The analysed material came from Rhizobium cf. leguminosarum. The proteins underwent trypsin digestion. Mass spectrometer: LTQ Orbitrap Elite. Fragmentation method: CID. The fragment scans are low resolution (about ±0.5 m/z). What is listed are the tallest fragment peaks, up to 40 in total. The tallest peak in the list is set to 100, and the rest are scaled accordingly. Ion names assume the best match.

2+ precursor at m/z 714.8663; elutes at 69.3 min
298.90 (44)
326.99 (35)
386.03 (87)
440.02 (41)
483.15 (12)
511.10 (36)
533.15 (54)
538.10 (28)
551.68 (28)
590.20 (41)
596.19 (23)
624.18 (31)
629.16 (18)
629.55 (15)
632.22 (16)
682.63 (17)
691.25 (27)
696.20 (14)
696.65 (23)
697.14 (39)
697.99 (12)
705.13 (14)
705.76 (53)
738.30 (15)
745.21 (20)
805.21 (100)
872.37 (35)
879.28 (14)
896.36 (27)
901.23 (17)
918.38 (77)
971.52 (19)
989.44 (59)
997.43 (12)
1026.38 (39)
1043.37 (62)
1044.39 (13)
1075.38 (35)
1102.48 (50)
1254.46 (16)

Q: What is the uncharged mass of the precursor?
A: 1427.718 Da [(m/z − 1.00728) × 2].

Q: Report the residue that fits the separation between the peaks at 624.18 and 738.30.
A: With a residue mass of 114.04, asparagine (N) matches the gap of 114.12.

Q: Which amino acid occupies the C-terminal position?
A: Arginine (R).

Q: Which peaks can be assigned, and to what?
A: 386.03: y3, 533.15: y4, 590.20: y5, 691.25: y6, 805.21: y7, 918.38: y8, 989.44: y9, 1102.48: y10, 551.68: y10 2+, 326.99: b2, 440.02: b3, 511.10: b4, 624.18: b5, 738.30: b6, 896.36: b8, 1043.37: b9, 1254.46: b11, 901.23: y8-NH3, 879.28: b8-NH3, 1026.38: b9-NH3, 298.90: a2, 483.15: a4, 596.19: a5, 705.76: precursor-H2O 2+, 1044.39: b9 13C

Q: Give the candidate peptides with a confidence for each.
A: YYLAINTGFPNR
Probability: 99%

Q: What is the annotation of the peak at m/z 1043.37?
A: m/z 1043.37 is assigned as b9, that is, the first 9 residues (YYLAINTGF), charge 1+.